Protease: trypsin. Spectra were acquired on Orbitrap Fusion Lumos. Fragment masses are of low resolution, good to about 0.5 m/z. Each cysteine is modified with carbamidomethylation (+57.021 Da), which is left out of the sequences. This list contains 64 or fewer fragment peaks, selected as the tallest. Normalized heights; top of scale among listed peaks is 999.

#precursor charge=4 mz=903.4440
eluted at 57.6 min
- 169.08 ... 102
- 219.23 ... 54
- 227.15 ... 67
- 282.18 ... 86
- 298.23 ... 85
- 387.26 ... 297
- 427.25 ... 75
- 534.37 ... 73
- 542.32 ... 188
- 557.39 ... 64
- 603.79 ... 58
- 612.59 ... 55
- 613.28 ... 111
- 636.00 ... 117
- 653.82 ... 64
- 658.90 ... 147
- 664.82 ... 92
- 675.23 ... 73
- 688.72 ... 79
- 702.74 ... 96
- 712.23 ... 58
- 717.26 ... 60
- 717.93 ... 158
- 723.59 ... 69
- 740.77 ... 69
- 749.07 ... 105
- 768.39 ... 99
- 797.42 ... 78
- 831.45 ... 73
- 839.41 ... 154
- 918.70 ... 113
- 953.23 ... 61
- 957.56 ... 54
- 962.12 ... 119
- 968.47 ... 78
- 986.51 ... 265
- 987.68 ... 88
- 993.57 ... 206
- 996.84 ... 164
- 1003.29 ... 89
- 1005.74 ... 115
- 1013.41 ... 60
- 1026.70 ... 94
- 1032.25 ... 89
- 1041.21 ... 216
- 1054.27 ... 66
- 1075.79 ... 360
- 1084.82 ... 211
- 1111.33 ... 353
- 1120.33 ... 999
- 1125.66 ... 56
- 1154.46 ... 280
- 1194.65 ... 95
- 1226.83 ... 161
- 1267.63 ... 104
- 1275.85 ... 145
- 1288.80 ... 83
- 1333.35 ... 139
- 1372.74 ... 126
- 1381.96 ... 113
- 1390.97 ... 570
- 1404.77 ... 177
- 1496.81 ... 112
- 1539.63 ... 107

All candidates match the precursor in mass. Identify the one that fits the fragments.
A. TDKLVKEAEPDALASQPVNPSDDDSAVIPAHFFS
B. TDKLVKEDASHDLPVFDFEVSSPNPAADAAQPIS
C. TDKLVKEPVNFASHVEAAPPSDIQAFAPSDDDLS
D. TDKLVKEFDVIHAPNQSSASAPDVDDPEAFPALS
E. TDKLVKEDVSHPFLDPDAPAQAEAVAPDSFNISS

Answer: D, TDKLVKEFDVIHAPNQSSASAPDVDDPEAFPALS. b and y ions matched: 6 for A, 4 for B, 4 for C, 26 for D and 9 for E.

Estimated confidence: 99%
Peak labels: 219.23 (y2) | 387.26 (y4) | 534.37 (y5) | 557.39 (b5) | 723.59 (b20+++) | 749.07 (b13++) | 831.45 (y8) | 918.70 (b16++) | 953.23 (b17-H2O++) | 962.12 (b17++) | 996.84 (b18-H2O++) | 1003.29 (b28+++) | 1005.74 (b18++) | 1026.70 (b29+++) | 1032.25 (b19-H2O++) | 1041.21 (b19++) | 1075.79 (b30+++ or b20-H2O++) | 1084.82 (b20++) | 1111.33 (b21-H2O++) | 1120.33 (b21++) | 1275.85 (b24++ or y12) | 1288.80 (b11) | 1333.35 (b25++) | 1372.74 (y13) | 1381.96 (b26-H2O++) | 1390.97 (b26++) | 1496.81 (b13) | 1539.63 (b29++)